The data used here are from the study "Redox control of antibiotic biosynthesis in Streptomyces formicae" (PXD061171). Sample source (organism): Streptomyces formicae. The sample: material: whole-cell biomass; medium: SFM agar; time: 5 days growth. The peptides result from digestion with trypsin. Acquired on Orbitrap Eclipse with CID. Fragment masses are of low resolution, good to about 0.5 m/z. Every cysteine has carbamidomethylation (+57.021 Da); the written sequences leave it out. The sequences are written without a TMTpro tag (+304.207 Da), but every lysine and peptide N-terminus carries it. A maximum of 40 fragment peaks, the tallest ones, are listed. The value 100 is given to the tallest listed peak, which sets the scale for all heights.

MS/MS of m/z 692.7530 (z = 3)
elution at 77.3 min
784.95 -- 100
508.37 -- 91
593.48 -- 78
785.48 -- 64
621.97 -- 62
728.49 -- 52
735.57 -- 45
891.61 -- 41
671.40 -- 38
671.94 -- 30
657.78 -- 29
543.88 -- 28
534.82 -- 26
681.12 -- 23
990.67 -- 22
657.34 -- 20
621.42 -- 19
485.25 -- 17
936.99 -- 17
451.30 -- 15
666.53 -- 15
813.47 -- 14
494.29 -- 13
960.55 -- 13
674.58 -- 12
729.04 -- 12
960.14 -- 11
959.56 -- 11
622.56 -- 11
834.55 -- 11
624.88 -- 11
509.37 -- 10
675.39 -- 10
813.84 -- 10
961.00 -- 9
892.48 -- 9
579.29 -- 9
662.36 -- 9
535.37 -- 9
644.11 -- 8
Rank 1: TPVFHTVVGVNIGK [0.99]
Precursor mass error: -0.8 ppm
Explained intensity: 66%
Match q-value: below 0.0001
Source protein: Dihydroorotate dehydrogenase (quinone) (pyrD, A0A291Q438)
Position in protein: 136-149
Protein's organism: Streptomyces formicae
Precursor neutral mass: 2075.237 Da
Residues whose order the peaks leave open: T1-T6
Annotation:
m/z 451.30: y1
m/z 494.29: b6++
m/z 508.37: y2
m/z 509.37: y2 isotope
m/z 534.82: b7-H2O++
m/z 543.88: b7++
m/z 593.48: b8++
m/z 621.42: y3
m/z 621.97: b9++
m/z 671.40: b10++
m/z 728.49: b11++
m/z 735.57: y4
m/z 784.95: b12++
m/z 813.47: b13++
m/z 834.55: y5
m/z 891.61: y6
m/z 892.48: y6 isotope
m/z 959.56: a6
m/z 990.67: y7